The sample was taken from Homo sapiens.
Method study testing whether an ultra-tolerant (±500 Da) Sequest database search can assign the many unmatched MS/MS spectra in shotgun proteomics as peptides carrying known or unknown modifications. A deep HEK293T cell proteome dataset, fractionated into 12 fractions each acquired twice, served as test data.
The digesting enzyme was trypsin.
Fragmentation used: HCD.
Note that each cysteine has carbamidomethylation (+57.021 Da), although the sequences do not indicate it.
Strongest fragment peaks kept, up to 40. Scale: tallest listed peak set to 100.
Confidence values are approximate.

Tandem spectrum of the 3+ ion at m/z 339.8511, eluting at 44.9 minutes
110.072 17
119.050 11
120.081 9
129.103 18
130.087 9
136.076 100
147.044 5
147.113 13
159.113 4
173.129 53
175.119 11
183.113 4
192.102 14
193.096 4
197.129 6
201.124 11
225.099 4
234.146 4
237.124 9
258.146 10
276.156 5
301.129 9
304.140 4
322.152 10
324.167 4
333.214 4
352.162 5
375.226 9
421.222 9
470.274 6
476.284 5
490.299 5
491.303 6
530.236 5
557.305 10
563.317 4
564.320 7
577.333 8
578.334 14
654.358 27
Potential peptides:
* YTVPSHVSK (confident)
Modifications: none
Chemical formula: C46H72N12O14
Calculated monoisotopic mass: 1016.5291 Da
Share of listed intensity explained: 68%
Bonds covered: 6 of 8
From protein: SNF-related serine/threonine-protein kinase (SNRK, Q9NRH2)
Taxon: Homo sapiens
Neutral mass: 1016.531 Da
Ions assigned: 110.072 is immonium H, 129.103 is y1-18, 130.087 is y1-17, 136.076 is immonium Y, 147.113 is y1, 173.129 is internal-TV-28, 183.113 is internal-TV-18, 197.129 is internal-VP, 201.124 is internal-TV, 225.099 is internal-SH, 234.146 is y2, 237.124 is a2, 304.140 is internal-PSH-18, 322.152 is internal-PSH, 324.167 is internal-SHV, 333.214 is y3, 421.222 is internal-VPSH, 470.274 is y4, 557.305 is y5, 654.358 is y6